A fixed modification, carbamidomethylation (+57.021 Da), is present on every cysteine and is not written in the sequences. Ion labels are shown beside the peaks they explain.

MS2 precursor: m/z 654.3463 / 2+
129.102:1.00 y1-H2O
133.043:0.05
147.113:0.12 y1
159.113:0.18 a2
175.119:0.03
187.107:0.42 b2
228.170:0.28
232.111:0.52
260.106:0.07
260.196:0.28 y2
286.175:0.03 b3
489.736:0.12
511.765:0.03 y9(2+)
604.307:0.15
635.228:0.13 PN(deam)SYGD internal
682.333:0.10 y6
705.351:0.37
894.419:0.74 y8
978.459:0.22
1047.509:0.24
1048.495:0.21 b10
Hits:
  SVVKPN(deam)SYGDIK [95%]
Mods: deamidation on N6; Elemental formula: C58H94N14O20; Mass error: +0.9 ppm; Share of listed intensity explained: 61%; Cleavages seen: 6 of 11; Source protein: Outer membrane porin F (oprF, Q88L46); Position in protein: 243-254; Neutral mass: 1306.678 Da

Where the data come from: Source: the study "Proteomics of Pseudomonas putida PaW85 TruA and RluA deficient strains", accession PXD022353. Sample origin: Pseudomonas putida KT2440. Experimental condition: strain: PaW85 (KT2440 isogenic); material: whole cells; genotype: rluA deletion; medium: M9 glucose + casamino acids; time: mid-log phase. The digest was prepared with trypsin. The spectra were recorded on LTQ Orbitrap XL.